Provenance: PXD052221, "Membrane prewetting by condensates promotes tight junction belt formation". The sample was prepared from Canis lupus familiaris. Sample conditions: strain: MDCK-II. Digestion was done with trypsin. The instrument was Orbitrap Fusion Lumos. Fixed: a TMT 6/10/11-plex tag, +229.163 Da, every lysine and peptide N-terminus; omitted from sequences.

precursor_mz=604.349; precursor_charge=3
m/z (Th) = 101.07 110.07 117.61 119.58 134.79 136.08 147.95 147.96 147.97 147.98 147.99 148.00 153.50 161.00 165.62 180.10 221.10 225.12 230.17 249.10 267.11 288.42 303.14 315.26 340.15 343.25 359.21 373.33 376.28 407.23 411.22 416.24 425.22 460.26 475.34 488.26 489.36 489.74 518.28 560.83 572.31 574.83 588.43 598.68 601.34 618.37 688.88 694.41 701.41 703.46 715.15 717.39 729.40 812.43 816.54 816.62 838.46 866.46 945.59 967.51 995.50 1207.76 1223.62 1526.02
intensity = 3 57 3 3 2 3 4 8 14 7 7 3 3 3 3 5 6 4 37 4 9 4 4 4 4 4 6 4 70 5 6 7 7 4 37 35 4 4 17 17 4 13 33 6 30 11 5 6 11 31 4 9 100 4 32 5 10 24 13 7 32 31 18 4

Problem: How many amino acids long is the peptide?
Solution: 11 residues.

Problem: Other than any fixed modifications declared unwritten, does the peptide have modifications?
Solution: No, nothing to report.

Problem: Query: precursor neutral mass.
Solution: Mass (neutral) 1810.025 Da, computed as (m/z − 1.00728) × 3.

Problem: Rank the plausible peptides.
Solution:
1. EELQHELDLVK | 0.99

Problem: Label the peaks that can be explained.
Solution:
| m/z | ion |
|---|---|
| 101.07 | Imm-Q |
| 110.07 | Imm-H |
| 230.17 | whole tag |
| 249.10 | int(HE-H2O) |
| 267.11 | int(HE) |
| 359.21 | b1 |
| 376.28 | y1 |
| 425.22 | b5-NH3^2 |
| 460.26 | a2 |
| 475.34 | y2 |
| 488.26 | b2 |
| 489.74 | b6-NH3^2 |
| 588.43 | y3 |
| 601.34 | b3 |
| 701.41 | a4 |
| 703.46 | y4 |
| 729.40 | b4 |
| 816.54 | y5 |
| 838.46 | a5 |
| 866.46 | b5 |
| 945.59 | y6 |
| 967.51 | a6 |
| 995.50 | b6 |
| 1223.62 | b8 |

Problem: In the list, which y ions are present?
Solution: y1, y2, y3, y4, y5 and y6.

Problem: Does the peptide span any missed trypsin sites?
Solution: The peptide contains none.

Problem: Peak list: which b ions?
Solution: b1, b2, b3, b4, b5, b6 and b8.

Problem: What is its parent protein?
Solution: Golgin B1 (GOLGB1, A0A8I3P7Z4), residues 985 to 995; number of other genes with the same peptide: 9.